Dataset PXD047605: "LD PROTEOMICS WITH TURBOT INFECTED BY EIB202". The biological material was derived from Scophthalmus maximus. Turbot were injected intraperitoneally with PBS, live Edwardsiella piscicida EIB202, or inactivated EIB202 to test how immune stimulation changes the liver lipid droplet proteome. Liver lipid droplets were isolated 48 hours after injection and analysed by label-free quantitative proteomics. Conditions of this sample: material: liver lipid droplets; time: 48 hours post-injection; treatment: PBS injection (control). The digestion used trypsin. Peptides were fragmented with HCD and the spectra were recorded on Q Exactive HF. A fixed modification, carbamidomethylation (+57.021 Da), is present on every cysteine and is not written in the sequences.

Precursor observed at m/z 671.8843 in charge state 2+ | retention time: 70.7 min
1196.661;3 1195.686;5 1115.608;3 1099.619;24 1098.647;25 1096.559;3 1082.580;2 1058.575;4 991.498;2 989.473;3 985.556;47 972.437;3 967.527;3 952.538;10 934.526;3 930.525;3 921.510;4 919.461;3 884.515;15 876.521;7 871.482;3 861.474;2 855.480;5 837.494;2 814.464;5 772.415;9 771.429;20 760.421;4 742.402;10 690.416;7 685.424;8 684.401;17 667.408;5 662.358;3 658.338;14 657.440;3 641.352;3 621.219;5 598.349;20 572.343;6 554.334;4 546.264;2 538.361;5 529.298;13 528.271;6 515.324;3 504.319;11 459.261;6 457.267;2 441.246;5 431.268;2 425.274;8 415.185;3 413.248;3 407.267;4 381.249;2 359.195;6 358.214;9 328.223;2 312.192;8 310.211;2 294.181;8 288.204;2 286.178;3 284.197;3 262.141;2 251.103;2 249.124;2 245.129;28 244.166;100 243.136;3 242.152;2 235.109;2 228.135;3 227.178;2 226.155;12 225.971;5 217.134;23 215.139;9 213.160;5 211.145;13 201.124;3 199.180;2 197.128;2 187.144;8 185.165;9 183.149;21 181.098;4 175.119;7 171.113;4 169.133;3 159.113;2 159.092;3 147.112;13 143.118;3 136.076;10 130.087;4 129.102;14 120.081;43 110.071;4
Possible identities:
#1 FPITLLEGIDPK	almost certain
Mods: none
Calculated mass: 1341.7544 Da
Mass error: -0.3 ppm
Explained intensity: 72%
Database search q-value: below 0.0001
Residues the ladder does not order: none
Annotated peaks: 244.166 (y2+); 985.556 (y9+); 120.081 (imm F); 245.129 (b2+); 1098.647 (y10+); 1099.619 (b10+); 217.134 (a2+); 183.149 (internal PI-CO); 771.429 (y7+); 598.349 (y11++); 884.515 (y8+); 658.338 (y6+); 129.102 (y1-H2O+); 147.112 (y1+); 211.145 (internal PI); 529.298 (y5+); 226.155 (y2-H2O+); 215.139 (internal IT); 358.214 (b3+); 294.181 (internal PIT-H2O); 187.144 (internal IT-CO); 685.424 (b6+); 425.274 (internal PITL); 312.192 (internal PIT); 572.343 (b5+); 459.261 (b4+); 359.195 (y3+); 814.464 (b7+); 441.246 (b4-H2O+); 538.361 (internal PITLL); 667.408 (b6-H2O+); 1195.686 (y11+); 130.087 (y1-NH3+); 554.334 (b5-H2O+); 171.113 (internal GI); 967.527 (y9-H2O+); 143.118 (internal GI-CO); 871.482 (b8+); 1196.661 (b11+); 415.185 (internal EGID); 243.136 (internal LE); 431.268 (a4+); 310.211 (internal ITL-H2O); 457.267 (internal TLLE); 197.128 (internal IT-H2O); 328.223 (internal ITL)